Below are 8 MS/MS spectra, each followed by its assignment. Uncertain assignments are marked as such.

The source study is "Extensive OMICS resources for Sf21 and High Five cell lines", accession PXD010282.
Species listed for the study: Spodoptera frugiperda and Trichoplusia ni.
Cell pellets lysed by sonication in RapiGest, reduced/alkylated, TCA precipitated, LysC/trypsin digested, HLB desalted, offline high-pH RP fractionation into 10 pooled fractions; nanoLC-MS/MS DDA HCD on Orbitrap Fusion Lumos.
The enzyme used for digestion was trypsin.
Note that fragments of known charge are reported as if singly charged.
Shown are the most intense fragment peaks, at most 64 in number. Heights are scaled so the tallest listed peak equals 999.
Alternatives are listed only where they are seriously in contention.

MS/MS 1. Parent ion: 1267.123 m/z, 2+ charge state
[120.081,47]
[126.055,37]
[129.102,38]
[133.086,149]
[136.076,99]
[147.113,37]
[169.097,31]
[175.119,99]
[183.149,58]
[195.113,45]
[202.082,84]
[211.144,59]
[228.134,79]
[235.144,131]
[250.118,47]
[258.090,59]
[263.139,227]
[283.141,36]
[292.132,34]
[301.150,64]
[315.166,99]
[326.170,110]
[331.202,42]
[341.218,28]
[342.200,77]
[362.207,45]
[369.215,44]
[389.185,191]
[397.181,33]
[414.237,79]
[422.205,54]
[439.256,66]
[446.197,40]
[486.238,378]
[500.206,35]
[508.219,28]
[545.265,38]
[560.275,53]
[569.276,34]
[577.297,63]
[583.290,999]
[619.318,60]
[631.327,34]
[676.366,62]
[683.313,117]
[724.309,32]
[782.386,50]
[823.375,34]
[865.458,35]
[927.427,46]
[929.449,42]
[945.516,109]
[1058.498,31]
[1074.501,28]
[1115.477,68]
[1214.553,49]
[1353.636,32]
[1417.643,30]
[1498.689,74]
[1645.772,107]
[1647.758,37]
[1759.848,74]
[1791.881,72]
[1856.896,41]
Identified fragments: 263.14 = b2, 235.14 = a2, 683.31 = y5, 326.17 = int. PLD, 136.08 = imm Y, 315.17 = int. SNL, 414.24 = int. VSNL, 342.20 = int. LDL, 1791.88 = y15-CH4SO, 439.26 = int. LPLD, 301.15 = int. VSN, 676.37 = b6, 619.32 = y5-CH4SO, 422.21 = y3, 782.39 = y6, 120.08 = imm F, 362.21 = b3, 929.45 = y7, 129.10 = y1-H2O, 147.11 = y1, 283.14 = int. VSN-H2O, 865.46 = y7-CH4SO, 823.38 = y13²⁺, 569.28 = y4, 1353.64 = y11-CH4SO, 1058.50 = y8, 508.22 = int. VNFM[Oxidation]
Best candidate: VYVSNLPLDLTEEEFVNFM[Oxidation]QK at M+2 (99%)
Bonds covered: 11 of 20 | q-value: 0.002 | Observed mass: 2532.231 Da (M+2 peak)

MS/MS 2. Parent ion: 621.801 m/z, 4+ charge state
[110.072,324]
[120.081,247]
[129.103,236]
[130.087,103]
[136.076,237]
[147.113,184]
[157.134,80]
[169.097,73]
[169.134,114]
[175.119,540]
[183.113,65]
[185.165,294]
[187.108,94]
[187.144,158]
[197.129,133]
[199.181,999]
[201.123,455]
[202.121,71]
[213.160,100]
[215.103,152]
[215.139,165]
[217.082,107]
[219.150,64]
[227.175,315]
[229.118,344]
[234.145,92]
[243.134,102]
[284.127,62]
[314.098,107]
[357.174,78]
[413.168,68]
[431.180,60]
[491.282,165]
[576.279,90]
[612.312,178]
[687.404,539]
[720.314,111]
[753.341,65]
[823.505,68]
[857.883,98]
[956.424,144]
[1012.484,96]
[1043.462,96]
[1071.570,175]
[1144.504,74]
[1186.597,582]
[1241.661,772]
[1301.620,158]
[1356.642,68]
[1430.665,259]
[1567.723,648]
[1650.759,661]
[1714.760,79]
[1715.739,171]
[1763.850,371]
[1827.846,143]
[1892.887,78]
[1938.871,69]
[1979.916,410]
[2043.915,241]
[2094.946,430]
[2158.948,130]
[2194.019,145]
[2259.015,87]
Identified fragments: 199.18 = a2, 1650.76 = y13-CH4SO, 1567.72 = y12, 1186.60 = y9, 175.12 = y1, 2094.95 = y17-CH4SO, 1979.92 = y16-CH4SO, 1763.85 = y14-CH4SO, 110.07 = imm H, 227.18 = b2, 1430.67 = y11, 2043.92 = y16, 612.31 = y5, 1071.57 = y8, 1301.62 = y10, 2194.02 = y18-CH4SO, 1827.85 = y14, 2158.95 = y17, 720.31 = y17³⁺, 857.88 = y13²⁺, 1714.76 = y13, 1892.89 = y15-CH4SO, 1938.87 = y15-H2O, 753.34 = y18³⁺, 431.18 = int. VDSE
Best candidate: IIVDSEIM[Oxidation]HEDDRLW[Trp->Kynurenin]PQPDR (85%)
Bonds covered: 12 of 19 | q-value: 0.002 | Observed mass: 2483.175 Da

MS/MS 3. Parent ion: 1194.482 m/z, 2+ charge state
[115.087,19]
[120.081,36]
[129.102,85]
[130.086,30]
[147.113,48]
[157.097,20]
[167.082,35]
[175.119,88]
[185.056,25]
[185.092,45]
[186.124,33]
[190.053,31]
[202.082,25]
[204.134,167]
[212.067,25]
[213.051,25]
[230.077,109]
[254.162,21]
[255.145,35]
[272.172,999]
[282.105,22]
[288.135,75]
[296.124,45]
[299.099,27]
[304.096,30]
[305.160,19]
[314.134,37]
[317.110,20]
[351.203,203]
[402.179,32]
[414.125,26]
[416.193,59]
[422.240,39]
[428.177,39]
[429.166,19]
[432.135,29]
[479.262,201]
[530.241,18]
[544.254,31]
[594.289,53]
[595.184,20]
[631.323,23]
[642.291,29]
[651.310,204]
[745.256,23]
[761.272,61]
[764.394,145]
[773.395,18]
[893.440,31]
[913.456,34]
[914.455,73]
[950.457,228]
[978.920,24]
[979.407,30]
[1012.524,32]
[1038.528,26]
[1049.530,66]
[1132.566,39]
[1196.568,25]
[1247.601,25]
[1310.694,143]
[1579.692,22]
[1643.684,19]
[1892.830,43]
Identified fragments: 950.46 = y10, 651.31 = y7, 351.20 = y3, 479.26 = y5, 204.13 = y2, 764.39 = y8, 230.08 = b2, 129.10 = y1-H2O, 1049.53 = y11, 761.27 = int. PSENW[Dioxidation]D, 594.29 = y6, 147.11 = y1, 185.09 = int. PS, 296.12 = int. PSE-H2O, 1892.83 = y18-CH4SO, 428.18 = int. PSEN, 1132.57 = y12-CH4SO, 422.24 = y4, 314.13 = int. PSE, 120.08 = imm F, 167.08 = int. PS-H2O, 186.12 = y2-H2O, 893.44 = y9, 130.09 = y1-NH3, 432.14 = b4, 299.10 = b3-H2O, 414.13 = b4-H2O, 213.05 = b2-NH3, 202.08 = a2, 212.07 = b2-H2O, 1196.57 = y12, 978.92 = y18²⁺, 595.18 = int. NW[Dioxidation]DM[Oxidation], 157.10 = int. VG, 317.11 = b3
Best candidate: DNSDPSENW[Dioxidation]DM[Oxidation]VGELGDGAFGK (85%)
Bonds covered: 15 of 21 | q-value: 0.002 | Taxon: Spodoptera frugiperda | Observed mass: 2386.949 Da

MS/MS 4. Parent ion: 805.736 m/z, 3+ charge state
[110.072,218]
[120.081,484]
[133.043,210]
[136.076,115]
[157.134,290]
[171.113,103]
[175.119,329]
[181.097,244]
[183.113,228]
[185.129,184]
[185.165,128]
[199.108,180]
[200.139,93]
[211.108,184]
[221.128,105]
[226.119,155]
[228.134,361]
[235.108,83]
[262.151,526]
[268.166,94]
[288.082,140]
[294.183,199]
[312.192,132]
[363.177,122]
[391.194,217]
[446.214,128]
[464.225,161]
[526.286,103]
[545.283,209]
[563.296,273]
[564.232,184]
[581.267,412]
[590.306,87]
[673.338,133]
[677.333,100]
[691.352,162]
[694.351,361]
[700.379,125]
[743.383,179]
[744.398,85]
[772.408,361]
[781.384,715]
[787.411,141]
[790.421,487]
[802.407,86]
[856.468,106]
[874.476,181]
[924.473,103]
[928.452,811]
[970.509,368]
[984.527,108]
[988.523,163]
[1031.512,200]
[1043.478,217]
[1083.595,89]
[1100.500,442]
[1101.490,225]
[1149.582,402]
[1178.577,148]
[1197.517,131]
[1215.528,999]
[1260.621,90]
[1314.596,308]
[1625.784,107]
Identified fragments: 1215.53 = y10, 928.45 = y7, 781.38 = y6, 262.15 = y2, 790.42 = b7, 120.08 = imm F, 1100.50 = y9, 581.27 = y4, 970.51 = b9-H2O, 694.35 = y5, 228.13 = b2, 772.41 = b7-H2O, 175.12 = y1, 1314.60 = y11, 563.30 = int. PQHTV, 181.10 = int. PT-H2O, 110.07 = imm H, 391.19 = y3, 1043.48 = y8, 294.18 = int. PTL-H2O, 211.11 = b2-NH3, 199.11 = int. PT, 988.52 = b9, 691.35 = b6, 464.23 = int. PQHT, 226.12 = int. PQ, 288.08 = int. DGD, 673.34 = b6-H2O, 312.19 = int. PTL, 1197.52 = y10-H2O, 363.18 = int. PQH, 1625.78 = y14, 526.29 = int. PTLVD, 171.11 = int. PT-CO, 200.14 = a2, 1083.60 = b10-H2O, 590.31 = b5, 235.11 = int. FS
Best candidate: LNPQHTVPTLVDGDFSLW[Trp->Kynurenin]ESR (90%)
Bonds covered: 16 of 20 | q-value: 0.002 | Observed mass: 2414.186 Da

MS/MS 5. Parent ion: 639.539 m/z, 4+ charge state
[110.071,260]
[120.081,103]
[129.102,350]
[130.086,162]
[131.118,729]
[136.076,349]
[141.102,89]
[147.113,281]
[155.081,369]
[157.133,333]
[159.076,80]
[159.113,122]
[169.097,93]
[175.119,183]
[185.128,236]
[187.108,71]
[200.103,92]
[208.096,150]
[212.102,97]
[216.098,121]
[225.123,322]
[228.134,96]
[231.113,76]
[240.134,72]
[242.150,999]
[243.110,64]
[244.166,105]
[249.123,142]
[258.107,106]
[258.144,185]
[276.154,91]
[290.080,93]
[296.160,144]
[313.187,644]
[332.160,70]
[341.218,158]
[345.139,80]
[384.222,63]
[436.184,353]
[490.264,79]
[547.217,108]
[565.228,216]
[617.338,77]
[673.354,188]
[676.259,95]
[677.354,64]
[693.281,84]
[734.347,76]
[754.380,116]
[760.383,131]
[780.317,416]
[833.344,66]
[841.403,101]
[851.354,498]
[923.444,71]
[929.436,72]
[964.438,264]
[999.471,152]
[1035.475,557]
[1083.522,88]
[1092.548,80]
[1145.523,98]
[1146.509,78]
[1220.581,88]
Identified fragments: 136.08 = imm Y, 110.07 = imm H, 175.12 = y1, 1220.58 = y10, 1083.52 = y9, 617.34 = y5, 332.16 = b3, 243.11 = b2-H2O
Best candidate: YPAYGEN[Deamidated]GEPNAAHNNTHTNNIR (50%) / YPAYGENGEPN[Deamidated]AAHNNTHTNNIR (10%) / KHHHHDEGHHDEHHHGEKGEK at M+1 (5%)
Observed mass: 2554.127 Da

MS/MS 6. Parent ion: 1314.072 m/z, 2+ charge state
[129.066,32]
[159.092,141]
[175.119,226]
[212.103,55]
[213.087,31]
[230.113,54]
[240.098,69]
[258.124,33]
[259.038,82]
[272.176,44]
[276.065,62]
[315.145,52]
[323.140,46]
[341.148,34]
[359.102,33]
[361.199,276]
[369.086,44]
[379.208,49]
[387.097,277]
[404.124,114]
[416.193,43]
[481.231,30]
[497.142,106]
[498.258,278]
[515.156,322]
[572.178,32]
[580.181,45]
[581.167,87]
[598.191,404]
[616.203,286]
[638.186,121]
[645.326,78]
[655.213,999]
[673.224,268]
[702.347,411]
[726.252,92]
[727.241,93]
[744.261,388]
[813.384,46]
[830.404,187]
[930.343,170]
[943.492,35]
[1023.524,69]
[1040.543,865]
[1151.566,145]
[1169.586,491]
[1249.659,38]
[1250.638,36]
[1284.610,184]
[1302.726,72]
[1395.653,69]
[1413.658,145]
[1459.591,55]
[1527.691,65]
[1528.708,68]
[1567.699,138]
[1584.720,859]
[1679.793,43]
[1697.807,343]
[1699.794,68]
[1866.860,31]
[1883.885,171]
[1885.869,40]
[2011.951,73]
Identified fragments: 655.21 = b6-H2O, 1040.54 = y8, 1584.72 = y13, 1169.59 = y9, 702.35 = y5, 598.19 = b5-H2O, 744.26 = b7, 1697.81 = y14, 515.16 = b4, 616.20 = b5, 498.26 = y3, 387.10 = b3, 361.20 = y2, 673.22 = b6, 175.12 = y1, 830.40 = y6, 1284.61 = y10, 1883.89 = y15, 930.34 = b8, 1151.57 = y9-H2O, 1413.66 = y11, 159.09 = imm W, 1567.70 = y13-NH3, 497.14 = b4-H2O, 727.24 = b7-NH3, 726.25 = b7-H2O, 259.04 = b2, 645.33 = y4, 2011.95 = y17, 1023.52 = y8-NH3, 1395.65 = y11-H2O, 1527.69 = y12, 212.10 = int. QT-H2O, 230.11 = int. QT, 315.15 = int. GAW, 813.38 = y6-NH3, 369.09 = b3-H2O, 1679.79 = y14-H2O, 416.19 = int. TGAW, 943.49 = y7, 258.12 = int. AW, 359.10 = a3, 129.07 = int. GA, 1866.86 = y15-NH3, 481.23 = y3-NH3
Best candidate: C[Pyro-carbamidomethyl]DQQTGAWLGNEDEPLQGFHWR (75%)
Observed mass: 2626.129 Da

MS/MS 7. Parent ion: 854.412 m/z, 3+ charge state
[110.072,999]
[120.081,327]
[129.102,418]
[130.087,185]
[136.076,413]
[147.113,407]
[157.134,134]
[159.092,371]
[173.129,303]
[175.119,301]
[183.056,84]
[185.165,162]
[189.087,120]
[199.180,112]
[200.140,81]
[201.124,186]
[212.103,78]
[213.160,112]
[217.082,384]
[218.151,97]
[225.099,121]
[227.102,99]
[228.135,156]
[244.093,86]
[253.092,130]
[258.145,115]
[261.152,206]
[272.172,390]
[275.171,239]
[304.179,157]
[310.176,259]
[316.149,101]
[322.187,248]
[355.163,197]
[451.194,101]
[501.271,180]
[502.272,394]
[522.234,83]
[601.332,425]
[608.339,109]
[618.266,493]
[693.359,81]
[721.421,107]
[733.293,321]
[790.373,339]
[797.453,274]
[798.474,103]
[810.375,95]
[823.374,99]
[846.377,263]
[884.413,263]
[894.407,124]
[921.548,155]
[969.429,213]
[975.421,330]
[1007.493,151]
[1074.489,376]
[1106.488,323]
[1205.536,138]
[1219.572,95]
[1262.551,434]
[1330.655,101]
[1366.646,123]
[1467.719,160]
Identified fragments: 110.07 = imm H, 129.10 = y1-H2O, 136.08 = imm Y, 147.11 = y1, 159.09 = imm W, 120.08 = imm F, 1106.49 = y9, 310.18 = y2, 322.19 = b3, 969.43 = y8, 130.09 = y1-NH3, 304.18 = b3-H2O, 1007.49 = b9, 157.13 = a2, 894.41 = b8, 1366.65 = y11, 1219.57 = y10
Best candidate: AIHSQDQNLWFLHNTNSNEYK at M+2 (90%)
Bonds covered: 9 of 20 | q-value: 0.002 | Observed mass: 2560.214 Da (M+2 peak)

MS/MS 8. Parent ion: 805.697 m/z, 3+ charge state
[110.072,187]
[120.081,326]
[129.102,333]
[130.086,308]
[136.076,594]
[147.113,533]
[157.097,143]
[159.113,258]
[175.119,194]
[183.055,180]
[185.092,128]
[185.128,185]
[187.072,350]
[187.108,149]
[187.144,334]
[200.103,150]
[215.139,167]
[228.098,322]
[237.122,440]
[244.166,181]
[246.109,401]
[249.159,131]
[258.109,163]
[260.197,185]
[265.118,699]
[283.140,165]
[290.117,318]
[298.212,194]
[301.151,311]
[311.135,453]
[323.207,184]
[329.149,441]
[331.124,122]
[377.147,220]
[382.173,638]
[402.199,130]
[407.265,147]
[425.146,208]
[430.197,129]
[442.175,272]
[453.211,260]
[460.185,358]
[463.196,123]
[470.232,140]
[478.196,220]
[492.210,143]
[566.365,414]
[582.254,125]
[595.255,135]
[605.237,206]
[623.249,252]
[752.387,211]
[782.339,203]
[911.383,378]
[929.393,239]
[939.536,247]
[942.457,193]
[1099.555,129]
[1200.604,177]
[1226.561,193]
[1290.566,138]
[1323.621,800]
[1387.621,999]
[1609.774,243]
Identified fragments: 1387.62 = y11, 1323.62 = y11-CH4SO, 382.17 = b5-NH3, 147.11 = y1, 311.14 = b4-NH3, 911.38 = b11-H2O, 129.10 = y1-H2O, 120.08 = imm F, 130.09 = y1-NH3, 453.21 = b6-NH3, 929.39 = b11, 752.39 = y6, 425.15 = int. M[Oxidation]W[Trp->Kynurenin]S, 782.34 = b10-H2O, 1226.56 = y10-CH4SO, 942.46 = y7, 260.20 = y2, 258.11 = int. AEG, 200.10 = b2, 407.27 = y3, 470.23 = b6, 1290.57 = y10, 582.25 = b7-NH3, 331.12 = int. EGSG
Best candidate: QAGAAAEGSGEVPSNM[Oxidation]W[Trp->Kynurenin]SEEFIK (40%)
Observed mass: 2414.069 Da